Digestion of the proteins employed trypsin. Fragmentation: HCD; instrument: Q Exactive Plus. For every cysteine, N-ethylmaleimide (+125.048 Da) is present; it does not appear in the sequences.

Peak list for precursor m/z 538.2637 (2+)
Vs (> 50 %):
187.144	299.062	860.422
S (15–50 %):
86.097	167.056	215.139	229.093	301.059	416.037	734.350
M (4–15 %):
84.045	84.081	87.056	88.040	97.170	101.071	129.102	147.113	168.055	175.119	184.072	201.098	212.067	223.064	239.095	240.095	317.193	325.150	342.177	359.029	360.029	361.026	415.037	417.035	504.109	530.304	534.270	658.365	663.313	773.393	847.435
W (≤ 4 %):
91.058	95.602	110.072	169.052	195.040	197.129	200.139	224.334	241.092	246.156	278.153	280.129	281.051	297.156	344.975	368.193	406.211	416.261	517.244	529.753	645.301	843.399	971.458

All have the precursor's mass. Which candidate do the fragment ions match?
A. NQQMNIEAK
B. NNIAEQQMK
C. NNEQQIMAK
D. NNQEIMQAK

B: NNIAEQQMK. Matched ions (b and y): 1 for A, 9 for B, 3 for C and 3 for D.

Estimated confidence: almost certain, 99%
Ions assigned: 84.05 -> immonium E-H2O, 84.08 -> immonium K-NH3, 86.10 -> immonium L/I, 87.06 -> a1+, 101.07 -> immonium Q, 129.10 -> y1-H2O+, 147.11 -> y1+, 201.10 -> a2+, 212.07 -> b2-NH3+, 229.09 -> b2+, 278.15 -> y2+, 325.15 -> b3-NH3+, 342.18 -> b3+, 406.21 -> y3+, 517.24 -> y4-NH3+, 529.75 -> prec-NH3++, 534.27 -> y4+, 645.30 -> y5-H2O+, 663.31 -> y5+, 734.35 -> y6+, 847.44 -> y7+